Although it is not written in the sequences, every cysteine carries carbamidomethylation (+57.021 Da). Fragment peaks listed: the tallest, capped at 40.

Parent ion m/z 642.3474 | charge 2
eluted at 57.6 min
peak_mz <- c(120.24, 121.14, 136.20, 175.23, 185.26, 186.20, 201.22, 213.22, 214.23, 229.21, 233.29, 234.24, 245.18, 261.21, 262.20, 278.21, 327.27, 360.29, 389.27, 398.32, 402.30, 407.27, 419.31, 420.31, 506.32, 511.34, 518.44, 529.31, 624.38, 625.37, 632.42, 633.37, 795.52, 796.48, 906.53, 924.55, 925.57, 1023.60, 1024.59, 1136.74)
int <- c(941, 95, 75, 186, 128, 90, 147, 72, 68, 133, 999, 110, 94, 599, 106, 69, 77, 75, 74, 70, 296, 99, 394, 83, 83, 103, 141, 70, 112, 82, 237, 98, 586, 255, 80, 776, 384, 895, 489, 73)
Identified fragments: y1+ = 175.23; y3+ = 419.31; y4+ = 518.44; y5+ = 632.42; y6+ = 795.52; y6++ = 398.32; y7+ = 924.55; y8+ = 1023.60; y9+ = 1136.74; b2+ = 261.21; b3+ = 360.29; y3-NH3+ = 402.30; y7-H2O+ = 906.53; a2+ = 233.29; a5+ = 624.38; imm(Y) = 136.20; y3+ 13C = 420.31; y6+ 13C = 796.48; y7+ 13C = 925.57; y8+ 13C = 1024.59
First choice: FLVEYNVPFR, 99%
Calculated monoisotopic mass: 1282.6710 Da
Precursor error: +7.2 ppm
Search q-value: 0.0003
Species: Trypanosoma brucei
Residues whose order the peaks leave open: P8-F9

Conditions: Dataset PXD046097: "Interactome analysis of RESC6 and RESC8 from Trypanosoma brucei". Sample source (organism): Trypanosoma brucei. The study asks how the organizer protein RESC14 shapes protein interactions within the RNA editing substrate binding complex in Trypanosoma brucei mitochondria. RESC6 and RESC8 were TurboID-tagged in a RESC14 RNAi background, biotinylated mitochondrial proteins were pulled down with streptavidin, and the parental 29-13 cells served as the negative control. Conditions of this sample: strain: procyclic form 29-13; material: mitochondrial extract; extract: streptavidin pulldown of biotinylated proteins; genotype: RESC6-TurboID, RESC14 RNAi. Peptides were generated by digestion with trypsin. How were the spectra acquired? On Orbitrap Fusion Lumos, using HCD. Fragment tolerance: 0.5 m/z.